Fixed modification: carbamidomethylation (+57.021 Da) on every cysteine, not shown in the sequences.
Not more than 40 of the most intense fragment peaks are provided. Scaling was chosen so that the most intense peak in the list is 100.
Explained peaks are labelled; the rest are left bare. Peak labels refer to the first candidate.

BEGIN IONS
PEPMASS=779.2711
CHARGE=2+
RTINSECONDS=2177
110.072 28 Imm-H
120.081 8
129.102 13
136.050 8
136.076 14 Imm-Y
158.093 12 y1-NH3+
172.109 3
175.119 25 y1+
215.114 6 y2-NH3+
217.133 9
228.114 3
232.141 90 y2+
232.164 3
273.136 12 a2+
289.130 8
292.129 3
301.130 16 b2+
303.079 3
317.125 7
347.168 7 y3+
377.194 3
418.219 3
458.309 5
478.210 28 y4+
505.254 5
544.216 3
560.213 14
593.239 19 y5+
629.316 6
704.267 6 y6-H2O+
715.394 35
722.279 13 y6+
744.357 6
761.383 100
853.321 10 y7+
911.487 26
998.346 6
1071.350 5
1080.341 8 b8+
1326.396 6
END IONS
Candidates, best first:
- HYQ(+0.98)DCMEDMDGR (0.90)
Mods: deamidation on Q3
Chemical formula: C60H88N18O25S3
Precursor mass error: -3.4 ppm
Source protein: ADP-ribosylhydrolase ARH1 (ADPRH, P54922)
Protein positions: 86-97
Observed mass: 1556.528 Da
Stretches of unproven order: H1-Y2, Q3-C5

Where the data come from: Source organism: Homo sapiens. Protease: trypsin. Fragmentation used: HCD.